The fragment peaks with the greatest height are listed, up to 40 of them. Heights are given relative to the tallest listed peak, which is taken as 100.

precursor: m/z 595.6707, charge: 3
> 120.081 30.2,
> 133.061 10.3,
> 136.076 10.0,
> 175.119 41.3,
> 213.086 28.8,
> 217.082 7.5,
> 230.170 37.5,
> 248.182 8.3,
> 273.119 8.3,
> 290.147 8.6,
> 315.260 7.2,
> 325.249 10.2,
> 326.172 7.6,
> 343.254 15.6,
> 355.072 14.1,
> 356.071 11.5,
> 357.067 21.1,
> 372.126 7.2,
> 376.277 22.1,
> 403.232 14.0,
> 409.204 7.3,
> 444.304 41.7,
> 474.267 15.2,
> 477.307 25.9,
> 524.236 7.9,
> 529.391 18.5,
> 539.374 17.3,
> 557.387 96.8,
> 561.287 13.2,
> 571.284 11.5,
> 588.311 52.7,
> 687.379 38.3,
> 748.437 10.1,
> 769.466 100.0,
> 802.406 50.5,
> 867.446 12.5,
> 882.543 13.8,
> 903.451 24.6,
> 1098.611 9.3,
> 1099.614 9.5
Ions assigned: 175.119 -> y1, 290.147 -> y2, 403.232 -> y3, 474.267 -> y4, 588.311 -> y5, 687.379 -> y6, 802.406 -> y7, 903.451 -> y8, 343.254 -> b1, 444.304 -> b2, 557.387 -> b3, 769.466 -> b5, 882.543 -> b6, 273.119 -> y2-NH3, 571.284 -> y5-NH3, 539.374 -> b3-H2O, 315.260 -> a1, 529.391 -> a3, 213.086 -> int. PD, 217.082 -> int. TD, 326.172 -> int. IPD, 230.170 -> whole tag
Ranked matches:
1) [+229.1629]-ITIPDLTDVNAIDR	99%
Modified residues: a TMT 6/10/11-plex tag on the N-terminus
Calculated monoisotopic mass: 1783.9883 Da
Precursor mass error: +1.1 ppm
Bonds covered: 12 of 13
Protein match: Gamma-aminobutyric acid receptor subunit beta-2 (Gabrb2, P63137)
Residues: 476-489

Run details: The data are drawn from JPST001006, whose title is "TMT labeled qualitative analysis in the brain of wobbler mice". Sample organism: Mus musculus. The sample: material: brain; tmt mix: wobbler and wild type; fraction: 12. Protease: trypsin. The instrument in this experiment was Q Exactive.